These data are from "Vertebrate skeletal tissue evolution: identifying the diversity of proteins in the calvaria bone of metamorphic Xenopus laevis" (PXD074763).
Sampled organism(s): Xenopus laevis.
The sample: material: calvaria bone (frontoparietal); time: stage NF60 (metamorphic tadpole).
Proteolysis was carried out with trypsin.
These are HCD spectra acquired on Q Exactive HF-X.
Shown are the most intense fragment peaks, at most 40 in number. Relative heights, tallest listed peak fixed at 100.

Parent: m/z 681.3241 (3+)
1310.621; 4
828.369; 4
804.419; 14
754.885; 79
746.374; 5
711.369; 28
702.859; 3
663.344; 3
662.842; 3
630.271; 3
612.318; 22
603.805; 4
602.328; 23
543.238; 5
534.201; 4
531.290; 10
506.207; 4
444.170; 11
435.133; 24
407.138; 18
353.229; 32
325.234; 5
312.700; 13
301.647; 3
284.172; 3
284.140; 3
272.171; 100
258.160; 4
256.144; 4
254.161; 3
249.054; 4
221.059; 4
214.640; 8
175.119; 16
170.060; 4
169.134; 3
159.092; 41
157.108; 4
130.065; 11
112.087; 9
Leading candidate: C[+47.9847]PWVSPTPVENC[+57.0215]PVRPR
Confidence: good
Other possibilities: -
Formula: C87H136N26O27S2
Monoisotopic mass: 2040.9510 Da
Precursor mass error: -0.2 ppm
Share of listed intensity explained: 83%
Observed mass: 2040.950 Da
Stretches of unproven order: C1-P2, P8-C12, P13-V14
Interpreted peaks:
1310.621; 4 "?"
828.369; 4 "?"
804.419; 14 "y14++"
754.885; 79 "y13++"
746.374; 5 "y13-NH3++"
711.369; 28 "y12++"
702.859; 3 "y12-NH3++"
663.344; 3 "y11++ iso1"
662.842; 3 "y11++"
630.271; 3 "?"
612.318; 22 "y10++"
603.805; 4 "y10-NH3++"
602.328; 23 "?"
543.238; 5 "?"
534.201; 4 "b4"
531.290; 10 "?"
506.207; 4 "a4"
444.170; 11 "?"
435.133; 24 "b3"
407.138; 18 "a3"
353.229; 32 "int. PVR"
325.234; 5 "?"
312.700; 13 "y5++"
301.647; 3 "?"
284.172; 3 "?"
284.140; 3 "int. PW"
272.171; 100 "y2"
258.160; 4 "?"
256.144; 4 "int. PW-CO"
254.161; 3 "y2-H2O"
249.054; 4 "b2"
221.059; 4 "a2"
214.640; 8 "y3++"
175.119; 16 "y1"
170.060; 4 "?"
169.134; 3 "?"
159.092; 41 "imm W"
157.108; 4 "y1-H2O"
130.065; 11 "?"
112.087; 9 "imm R-NH3"